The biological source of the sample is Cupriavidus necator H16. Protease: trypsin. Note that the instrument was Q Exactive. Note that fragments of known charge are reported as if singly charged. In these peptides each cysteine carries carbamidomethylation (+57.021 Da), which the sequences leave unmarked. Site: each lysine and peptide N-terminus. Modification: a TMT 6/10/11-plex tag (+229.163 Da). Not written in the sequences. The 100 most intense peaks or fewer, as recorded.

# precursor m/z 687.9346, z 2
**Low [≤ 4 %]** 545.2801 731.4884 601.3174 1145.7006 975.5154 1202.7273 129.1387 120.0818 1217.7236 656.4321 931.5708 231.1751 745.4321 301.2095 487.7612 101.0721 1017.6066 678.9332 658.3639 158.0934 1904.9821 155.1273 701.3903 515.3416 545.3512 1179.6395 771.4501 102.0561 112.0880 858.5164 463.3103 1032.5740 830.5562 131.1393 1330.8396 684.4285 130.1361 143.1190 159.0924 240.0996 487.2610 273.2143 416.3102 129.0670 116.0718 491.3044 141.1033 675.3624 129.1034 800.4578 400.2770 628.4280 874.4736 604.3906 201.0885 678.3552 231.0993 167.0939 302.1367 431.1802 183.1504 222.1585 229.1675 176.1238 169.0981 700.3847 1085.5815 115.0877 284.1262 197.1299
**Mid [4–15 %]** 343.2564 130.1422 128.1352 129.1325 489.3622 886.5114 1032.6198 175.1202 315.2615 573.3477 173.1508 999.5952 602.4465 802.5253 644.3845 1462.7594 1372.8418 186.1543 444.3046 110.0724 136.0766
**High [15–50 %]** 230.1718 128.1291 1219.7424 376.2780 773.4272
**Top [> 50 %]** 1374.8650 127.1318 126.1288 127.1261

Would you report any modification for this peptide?
Negative.

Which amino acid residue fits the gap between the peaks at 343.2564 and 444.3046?
The spacing of 101.0482 matches threonine (T), whose residue mass is 101.0477.

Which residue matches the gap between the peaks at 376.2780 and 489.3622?
Subtraction gives 113.0842, which matches the residue mass of leucine or isoleucine (L/I) (113.0841).

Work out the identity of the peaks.
imm(E) (102.0561); tag reporter (126.1288); tag reporter (127.1261); tag reporter (127.1318); tag reporter (128.1291); tag reporter (128.1352); tag reporter (129.1325); tag reporter (129.1387); tag reporter (130.1361); tag reporter (130.1422); tag reporter (131.1393); tag ion (230.1718); tag ion iso1 (231.1751); internal-TEA-H2O (284.1262); internal-TEA (302.1367); a1 (315.2615); b1 (343.2564); y1 (376.2780); a2 (416.3102); internal-TEAE (431.1802); b2 (444.3046); y2 (489.3622); a3 (545.3512); b3 (573.3477); y3 (602.4465); b4 (644.3845); precursor-H2O 2+ (678.9332); y4 (731.4884); a5 (745.4321); b5 (773.4272); y5 (802.5253); a6 (858.5164); b6 (886.5114); y6 (931.5708); b7 (999.5952); y7 (1032.6198); precursor (1374.8650)

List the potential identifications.
  LTEAEILK - 99%

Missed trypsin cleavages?
None were missed.

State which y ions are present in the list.
y1, y2, y3, y4, y5, y6 and y7.